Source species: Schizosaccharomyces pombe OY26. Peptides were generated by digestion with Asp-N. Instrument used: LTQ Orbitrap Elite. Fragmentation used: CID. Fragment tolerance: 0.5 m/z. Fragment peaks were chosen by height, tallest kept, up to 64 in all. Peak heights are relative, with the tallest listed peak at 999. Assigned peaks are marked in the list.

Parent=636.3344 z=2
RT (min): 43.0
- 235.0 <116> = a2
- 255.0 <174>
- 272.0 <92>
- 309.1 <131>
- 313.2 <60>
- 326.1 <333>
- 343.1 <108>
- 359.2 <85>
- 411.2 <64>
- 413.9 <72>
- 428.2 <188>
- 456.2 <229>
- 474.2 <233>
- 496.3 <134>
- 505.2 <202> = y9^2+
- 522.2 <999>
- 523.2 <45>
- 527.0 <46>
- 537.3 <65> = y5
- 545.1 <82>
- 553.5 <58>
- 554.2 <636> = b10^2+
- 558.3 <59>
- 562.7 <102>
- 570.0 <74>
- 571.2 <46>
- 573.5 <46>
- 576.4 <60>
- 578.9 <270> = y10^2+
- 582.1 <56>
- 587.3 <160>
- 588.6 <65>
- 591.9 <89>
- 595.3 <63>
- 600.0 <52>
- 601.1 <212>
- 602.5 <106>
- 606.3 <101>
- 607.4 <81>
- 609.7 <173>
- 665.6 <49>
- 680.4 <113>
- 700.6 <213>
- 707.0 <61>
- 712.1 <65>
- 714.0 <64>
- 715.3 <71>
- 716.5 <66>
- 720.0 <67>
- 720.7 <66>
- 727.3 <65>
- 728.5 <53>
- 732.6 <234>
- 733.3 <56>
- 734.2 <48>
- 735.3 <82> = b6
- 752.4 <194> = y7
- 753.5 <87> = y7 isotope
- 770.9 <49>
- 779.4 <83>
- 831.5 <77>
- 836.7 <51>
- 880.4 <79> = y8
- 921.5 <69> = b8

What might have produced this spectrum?
  DFEKSKSVGKF [99%]

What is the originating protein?
eIF-2-alpha kinase activator gcn1 (gcn1, Q10105), residues 640 to 650.

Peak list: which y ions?
y5, y7, y8, y9 and y10.

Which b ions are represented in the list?
b6, b8 and b10.

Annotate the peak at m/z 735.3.
At m/z 735.3: b6, corresponding to the first 6 residues (DFEKSK), charge 1+.